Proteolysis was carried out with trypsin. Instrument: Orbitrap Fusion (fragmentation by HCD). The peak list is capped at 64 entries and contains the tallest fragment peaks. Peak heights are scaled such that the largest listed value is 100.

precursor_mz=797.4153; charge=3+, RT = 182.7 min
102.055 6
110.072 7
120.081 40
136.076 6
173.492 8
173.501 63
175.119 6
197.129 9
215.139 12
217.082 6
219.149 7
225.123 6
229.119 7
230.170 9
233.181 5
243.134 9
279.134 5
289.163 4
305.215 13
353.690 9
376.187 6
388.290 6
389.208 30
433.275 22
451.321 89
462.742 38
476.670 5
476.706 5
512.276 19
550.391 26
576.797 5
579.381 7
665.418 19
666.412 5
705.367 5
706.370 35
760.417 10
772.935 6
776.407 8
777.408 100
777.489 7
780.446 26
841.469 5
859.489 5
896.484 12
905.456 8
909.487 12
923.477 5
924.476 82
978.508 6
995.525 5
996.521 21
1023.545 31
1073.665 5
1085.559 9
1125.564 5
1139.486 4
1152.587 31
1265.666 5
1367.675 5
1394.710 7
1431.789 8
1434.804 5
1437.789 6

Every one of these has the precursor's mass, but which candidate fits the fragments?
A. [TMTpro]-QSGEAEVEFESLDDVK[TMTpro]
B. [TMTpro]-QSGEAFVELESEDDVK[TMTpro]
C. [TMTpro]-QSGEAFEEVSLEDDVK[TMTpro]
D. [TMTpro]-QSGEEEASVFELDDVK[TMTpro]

(B)
Matched b and y fragment ions: 7 for A, 15 for B, 9 for C and 6 for D.

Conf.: near certain, 99%
Assigned peaks:
b5	777.41
y1	451.32
b6	924.48
imm(F)	120.08
b4	706.37
b8	1152.59
b7	1023.55
y4	780.45
y2	550.39
b1	433.28
y6	996.52
y3	665.42
intact tag	305.22
a6	896.48
y5	909.49
int. EL-28	215.14
int. EL	243.13
b10	1394.71
int. VE	229.12
imm(E)	102.06
y6-18	978.51
int. EL-18	225.12
int. ES	217.08
int. FVE	376.19
y7	1125.56
b9	1265.67